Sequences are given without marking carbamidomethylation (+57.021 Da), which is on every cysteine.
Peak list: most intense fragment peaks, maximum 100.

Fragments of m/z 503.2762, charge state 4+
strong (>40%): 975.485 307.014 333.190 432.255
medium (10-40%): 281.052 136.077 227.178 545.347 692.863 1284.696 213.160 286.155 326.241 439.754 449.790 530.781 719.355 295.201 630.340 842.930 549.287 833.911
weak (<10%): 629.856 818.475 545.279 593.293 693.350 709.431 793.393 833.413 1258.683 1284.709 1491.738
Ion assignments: y2 +WK at 333.190; y3 +V at 432.255; y4 +I at 545.347; y11++ at 692.863; y13++ +SN at 793.393; y14++ +V at 842.930; b2 +IL at 227.178; b3 +V at 326.241; b9 at 975.485; y14-H2O++ at 833.911; b12-H2O at 1284.696; int LV at 213.160; int VW at 286.155; imm. Y at 136.077
Candidate: ILVVSNPVDILTYIVWK with a calcium ion in place of two protons (+37.947 Da); the site is not settled
Posterior probability: 90%
Neutral mass: 2009.076 Da

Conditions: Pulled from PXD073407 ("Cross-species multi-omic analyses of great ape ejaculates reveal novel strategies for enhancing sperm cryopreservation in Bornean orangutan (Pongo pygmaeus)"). Species in the dataset: Pan troglodytes and Pongo pygmaeus. Sample details: material: sperm cells. The proteins were cleaved with trypsin. The instrument used was Orbitrap Fusion.